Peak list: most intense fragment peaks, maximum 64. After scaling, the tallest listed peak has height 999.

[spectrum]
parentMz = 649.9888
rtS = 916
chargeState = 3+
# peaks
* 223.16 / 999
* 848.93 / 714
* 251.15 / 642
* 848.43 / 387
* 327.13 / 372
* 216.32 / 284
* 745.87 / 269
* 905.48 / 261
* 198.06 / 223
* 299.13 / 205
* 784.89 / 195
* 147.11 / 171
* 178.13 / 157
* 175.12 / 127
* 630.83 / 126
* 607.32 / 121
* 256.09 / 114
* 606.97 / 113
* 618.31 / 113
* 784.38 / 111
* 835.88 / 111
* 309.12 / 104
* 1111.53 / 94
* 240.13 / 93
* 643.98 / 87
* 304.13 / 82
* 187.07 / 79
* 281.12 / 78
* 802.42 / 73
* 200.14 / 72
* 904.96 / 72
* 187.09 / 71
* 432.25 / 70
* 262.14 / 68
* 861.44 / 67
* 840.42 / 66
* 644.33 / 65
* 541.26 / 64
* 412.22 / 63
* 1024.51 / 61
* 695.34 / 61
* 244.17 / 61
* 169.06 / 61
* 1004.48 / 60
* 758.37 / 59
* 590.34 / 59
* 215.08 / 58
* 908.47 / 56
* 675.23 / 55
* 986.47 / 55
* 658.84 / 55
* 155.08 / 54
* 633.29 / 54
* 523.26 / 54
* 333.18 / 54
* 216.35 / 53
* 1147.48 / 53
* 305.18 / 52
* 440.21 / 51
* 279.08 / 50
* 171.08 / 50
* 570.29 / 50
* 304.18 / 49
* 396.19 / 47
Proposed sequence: EGSALTEGAKEEKGEVADK (99%)
Modified residues: none; Molecular formula: C80H134N22O34; Mass error: +0.7 ppm; Share of listed intensity explained: 24%; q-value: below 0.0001; From protein: Protein 4.1 (EPB41L3, E1B7S3); Location: 901-919; Taxon: Bos taurus; Precursor neutral mass: 1946.945 Da
Ion assignments: {"y1": 147.11, "b2-H2O": 169.06, "b2": 187.07, "b3-H2O": 256.09, "y2": 262.14, "b4-H2O": 327.13, "y3": 333.18, "y4": 432.25, "b5-H2O": 440.21, "b6-H2O": 541.26, "y18(3+)": 606.97, "y6": 618.31, "y12(2+)": 630.83, "prec-H2O(3+)": 643.98, "y13(2+)": 695.34, "y14(2+)": 745.87, "y15(2+)": 802.42, "y9-H2O": 986.47, "y9": 1004.48}

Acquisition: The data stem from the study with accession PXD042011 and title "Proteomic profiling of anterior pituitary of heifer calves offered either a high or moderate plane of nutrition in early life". Sample origin: Bos taurus. Sample conditions: material: anterior pituitary; time: 21 weeks of age. The protease used was trypsin. Fragmentation by HCD; spectra measured on Q Exactive HF.